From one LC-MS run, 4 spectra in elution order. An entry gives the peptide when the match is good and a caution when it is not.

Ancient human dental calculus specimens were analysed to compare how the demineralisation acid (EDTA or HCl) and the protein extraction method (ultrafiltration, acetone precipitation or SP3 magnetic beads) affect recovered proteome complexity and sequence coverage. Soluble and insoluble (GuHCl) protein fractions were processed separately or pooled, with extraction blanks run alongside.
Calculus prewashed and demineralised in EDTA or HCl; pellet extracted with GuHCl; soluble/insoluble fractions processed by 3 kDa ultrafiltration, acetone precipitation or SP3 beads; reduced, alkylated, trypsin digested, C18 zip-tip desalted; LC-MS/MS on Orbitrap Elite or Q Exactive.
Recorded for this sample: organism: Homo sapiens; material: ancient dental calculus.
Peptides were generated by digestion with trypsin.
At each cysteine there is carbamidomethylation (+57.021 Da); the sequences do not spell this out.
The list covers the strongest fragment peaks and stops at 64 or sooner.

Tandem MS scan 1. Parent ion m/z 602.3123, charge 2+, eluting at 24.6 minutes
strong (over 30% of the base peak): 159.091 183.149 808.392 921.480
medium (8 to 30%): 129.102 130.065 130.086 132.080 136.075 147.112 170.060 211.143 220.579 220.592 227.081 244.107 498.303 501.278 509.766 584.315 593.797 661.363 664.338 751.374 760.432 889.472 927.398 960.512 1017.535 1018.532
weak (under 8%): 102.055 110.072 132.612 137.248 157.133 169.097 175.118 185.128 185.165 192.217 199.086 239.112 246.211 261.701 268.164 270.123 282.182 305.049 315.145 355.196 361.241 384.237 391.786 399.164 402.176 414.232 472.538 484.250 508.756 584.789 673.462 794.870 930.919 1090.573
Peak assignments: y1 +K 147.112 | y3 +TL 361.241 | y4 +H 498.303 | y5 +Y 661.363 | y6 +V 760.432 | y7 +E 889.472 | y8 +A 960.512 | y9 +G 1017.535 | b2 +WG 244.107 | b3 +A 315.145 | y1-H2O 129.102 | y1-NH3 130.086 | precursor-NH3^2 593.797 | int YHT 402.176 | imm(E) 102.055 | imm(H) 110.072 | imm(Y) 136.075 | imm(W) 159.091 | y9 M+1 1018.532
ID: WGAEVYHTLK
Match confidence: almost certain

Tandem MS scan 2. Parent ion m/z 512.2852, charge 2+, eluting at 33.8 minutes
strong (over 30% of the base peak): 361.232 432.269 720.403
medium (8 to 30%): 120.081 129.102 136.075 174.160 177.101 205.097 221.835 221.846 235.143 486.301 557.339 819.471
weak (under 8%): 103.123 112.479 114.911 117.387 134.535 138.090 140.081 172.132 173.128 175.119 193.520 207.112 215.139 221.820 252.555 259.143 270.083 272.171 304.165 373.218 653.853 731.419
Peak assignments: y1 +R 175.119 | y2 +P 272.171 | y3 +T 373.218 | y4 +L 486.301 | y5 +A 557.339 | y6 +Y 720.403 | y7 +V 819.471 | b2 +GF 205.097 | b3 +V 304.165 | y4-NH3^2 235.143 | a2 177.101 | int LT 215.139 | imm(F) 120.081 | imm(Y) 136.075
ID: GFVYALTPR
Match confidence: almost certain

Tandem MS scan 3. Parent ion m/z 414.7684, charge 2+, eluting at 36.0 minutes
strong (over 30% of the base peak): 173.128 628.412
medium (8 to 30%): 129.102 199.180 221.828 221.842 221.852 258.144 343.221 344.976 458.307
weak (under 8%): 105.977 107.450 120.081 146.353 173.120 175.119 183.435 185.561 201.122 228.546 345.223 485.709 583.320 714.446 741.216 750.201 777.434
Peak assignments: none made
ID: unidentified

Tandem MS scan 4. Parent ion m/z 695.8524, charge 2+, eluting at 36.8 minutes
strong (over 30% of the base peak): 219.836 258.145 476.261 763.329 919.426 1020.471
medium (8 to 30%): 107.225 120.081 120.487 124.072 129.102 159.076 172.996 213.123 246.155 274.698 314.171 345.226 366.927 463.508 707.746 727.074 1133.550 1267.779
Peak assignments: y4 476.261 | y7 +GDD 763.329 | y9 +GV 919.426 | y10 +T 1020.471 | y11 +I 1133.550 | b2 +SA 159.076 | b3 +V 258.145 | imm(F) 120.081
ID: SAVITGVGDDPFGR
Match confidence: highly likely